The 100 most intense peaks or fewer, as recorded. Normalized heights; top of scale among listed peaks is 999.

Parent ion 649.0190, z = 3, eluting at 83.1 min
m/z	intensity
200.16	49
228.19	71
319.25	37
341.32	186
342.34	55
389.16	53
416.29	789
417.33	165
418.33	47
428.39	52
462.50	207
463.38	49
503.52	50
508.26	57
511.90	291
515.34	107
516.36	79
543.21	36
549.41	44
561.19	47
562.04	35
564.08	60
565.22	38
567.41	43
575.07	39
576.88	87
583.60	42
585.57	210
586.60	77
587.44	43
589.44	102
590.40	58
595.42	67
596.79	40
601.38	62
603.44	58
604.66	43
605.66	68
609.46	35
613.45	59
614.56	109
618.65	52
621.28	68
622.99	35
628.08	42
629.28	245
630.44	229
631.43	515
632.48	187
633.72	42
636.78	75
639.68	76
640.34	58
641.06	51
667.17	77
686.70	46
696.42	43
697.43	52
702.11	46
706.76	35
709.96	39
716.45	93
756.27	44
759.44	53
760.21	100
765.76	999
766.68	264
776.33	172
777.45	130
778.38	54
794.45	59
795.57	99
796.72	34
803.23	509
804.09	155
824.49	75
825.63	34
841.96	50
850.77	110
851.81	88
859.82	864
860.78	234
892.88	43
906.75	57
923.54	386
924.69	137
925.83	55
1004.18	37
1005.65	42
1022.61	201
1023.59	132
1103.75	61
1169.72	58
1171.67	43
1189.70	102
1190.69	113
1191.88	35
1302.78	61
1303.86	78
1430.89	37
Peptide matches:
#1 NLISPELGVVFFNVPD[Carbamidomethyl]K [likely]
Observed mass: 1944.035 Da
Ions assigned:
200.16 → a2+
228.19 → b2+
319.25 → y2+
341.32 → b3+
416.29 → y3+
417.33 → y3+ iso1
428.39 → b4+
462.50 → b9++ or y7++
511.90 → y8++ or b10++
515.34 → y4+
585.57 → b11++
629.28 → y5+
765.76 → b14++
776.33 → y6+
803.23 → y14++
824.49 → b8+
825.63 → b8+ iso1
859.82 → y15++
923.54 → y7+
924.69 → y7+ iso1
1022.61 → y8+ or b10+
1169.72 → b11+
1430.89 → b13+

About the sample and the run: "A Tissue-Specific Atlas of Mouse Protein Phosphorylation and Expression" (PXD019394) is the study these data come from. The sample was prepared from Mus musculus. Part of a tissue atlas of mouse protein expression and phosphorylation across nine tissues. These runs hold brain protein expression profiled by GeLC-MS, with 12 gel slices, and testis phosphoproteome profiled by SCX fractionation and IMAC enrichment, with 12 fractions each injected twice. Sample details: run type: fraction series; material: brain; extract: whole proteome, in-gel tryptic digest; fraction: 1. The peptides come from proteins digested with trypsin. The measurements used LTQ Orbitrap as the mass spectrometer and CID for fragmentation. Fragment tolerance: 0.5 m/z.